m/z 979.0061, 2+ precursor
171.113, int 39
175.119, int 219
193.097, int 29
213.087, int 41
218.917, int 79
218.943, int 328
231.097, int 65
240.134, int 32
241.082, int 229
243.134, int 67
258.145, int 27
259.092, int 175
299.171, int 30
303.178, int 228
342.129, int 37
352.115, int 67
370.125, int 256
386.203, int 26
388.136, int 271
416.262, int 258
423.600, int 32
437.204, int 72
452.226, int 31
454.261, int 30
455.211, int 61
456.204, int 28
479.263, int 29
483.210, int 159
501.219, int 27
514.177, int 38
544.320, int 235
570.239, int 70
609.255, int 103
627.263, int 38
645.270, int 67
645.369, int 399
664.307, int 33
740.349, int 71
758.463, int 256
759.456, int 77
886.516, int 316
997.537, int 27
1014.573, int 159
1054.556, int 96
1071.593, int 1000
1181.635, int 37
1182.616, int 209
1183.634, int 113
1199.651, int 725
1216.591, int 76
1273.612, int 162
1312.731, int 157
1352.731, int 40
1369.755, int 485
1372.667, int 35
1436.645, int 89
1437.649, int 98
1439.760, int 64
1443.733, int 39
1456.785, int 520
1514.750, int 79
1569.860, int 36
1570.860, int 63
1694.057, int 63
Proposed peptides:
  EEELSGLQGQQLTQLQR [high]
Theoretical neutral mass: 1955.9912 Da | Matched intensity: 77% | Bond coverage: 14 of 16 | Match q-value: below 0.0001 | Source protein: PDZ and LIM domain protein Zasp (Zasp52, A1ZA47) | Protein positions: 1168-1184 | Organism: Drosophila melanogaster | Order not shown by the fragments: Q11-L12
Assignments:
  171.113 GL internal
  175.119 y1
  231.097 a2
  240.134 LSG-H2O internal
  241.082 b2-H2O
  243.134 EL internal
  258.145 LSG internal
  259.092 b2
  299.171 GLQ internal
  303.178 y2
  370.125 b3-H2O
  386.203 SGLQ internal
  388.136 b3
  416.262 y3
  483.210 b4-H2O
  501.219 b4
  544.320 y4
  570.239 b5-H2O
  627.263 b6-H2O
  645.270 b6
  645.369 y5
  740.349 b7-H2O
  886.516 y7
  997.537 y8-NH3
  1014.573 y8
  1054.556 y9-NH3
  1071.593 y9
  1181.635 y10-H2O
  1182.616 y10-NH3
  1199.651 y10
  1312.731 y11
  1352.731 y12-NH3
  1369.755 y12
  1439.760 y13-NH3
  1456.785 y13
  1569.860 y14
  1570.860 y14 13C

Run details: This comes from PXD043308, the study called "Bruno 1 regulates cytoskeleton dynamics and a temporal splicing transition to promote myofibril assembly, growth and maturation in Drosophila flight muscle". The sample derives from Drosophila melanogaster. Conditions of this sample: material: flight muscle. Proteins were digested with trypsin. How were the spectra acquired? On Q Exactive HF, using HCD.